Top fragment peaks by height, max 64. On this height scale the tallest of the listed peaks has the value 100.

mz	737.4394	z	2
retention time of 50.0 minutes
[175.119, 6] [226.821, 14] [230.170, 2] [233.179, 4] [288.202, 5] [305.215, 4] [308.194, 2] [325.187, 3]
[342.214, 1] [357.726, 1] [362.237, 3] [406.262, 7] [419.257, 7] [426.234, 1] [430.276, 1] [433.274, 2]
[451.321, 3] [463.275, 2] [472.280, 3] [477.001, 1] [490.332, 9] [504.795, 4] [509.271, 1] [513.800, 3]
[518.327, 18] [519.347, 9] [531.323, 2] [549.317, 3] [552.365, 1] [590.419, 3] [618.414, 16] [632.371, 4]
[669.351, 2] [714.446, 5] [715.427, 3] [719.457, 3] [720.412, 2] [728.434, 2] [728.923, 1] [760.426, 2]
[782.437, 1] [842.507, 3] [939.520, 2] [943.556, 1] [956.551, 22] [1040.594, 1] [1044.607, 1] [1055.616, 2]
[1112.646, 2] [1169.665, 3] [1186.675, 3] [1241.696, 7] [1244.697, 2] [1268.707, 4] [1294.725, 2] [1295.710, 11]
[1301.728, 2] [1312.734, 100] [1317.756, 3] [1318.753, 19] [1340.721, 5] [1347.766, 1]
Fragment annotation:
- y1, 175.119
- y2, 288.202
- cleaved tag, 305.215
- internal-PVQ, 325.187
- y3-NH3, 342.214
- b1, 362.237
- b2, 419.257
- internal-PVQT, 426.234
- y4, 430.276
- a3, 490.332
- b3, 518.327
- y5, 531.323
- y6, 632.371
- b5, 714.446
- prec-H2O++, 728.434
- prec-NH3++, 728.923
- y7, 760.426
- b6, 842.507
- y9-NH3, 939.520
- b7, 943.556
- y9, 956.551
- b8, 1044.607
- y10, 1055.616
- y11, 1112.646
- b10-NH3, 1169.665
- b10, 1186.675
Sequence: [+304.2071]-GGVPVQTTAAIR
Match probability: 99%
Mods: a TMTpro tag on the N-terminus
Intensity explained: 32%
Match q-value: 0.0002
Source protein: Putative protease (Bd0449, Q6MQL6)
Residues: 445-456
Residues the ladder does not order: P4-V5

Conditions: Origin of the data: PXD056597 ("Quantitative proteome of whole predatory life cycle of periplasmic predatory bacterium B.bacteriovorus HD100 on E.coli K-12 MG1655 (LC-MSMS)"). The material is from Bdellovibrio bacteriovorus HD100. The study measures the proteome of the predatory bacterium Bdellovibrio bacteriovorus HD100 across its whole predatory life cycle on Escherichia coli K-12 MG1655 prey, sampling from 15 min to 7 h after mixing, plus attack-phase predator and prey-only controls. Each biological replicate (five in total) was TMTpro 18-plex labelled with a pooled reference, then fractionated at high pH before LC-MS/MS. Conditions of this sample: strain: HD100 and K-12 MG1655; material: cell pellet; genotype: wild type; medium: Ca/HEPES buffer. Protease: trypsin. The measurements were made on Orbitrap Fusion Lumos.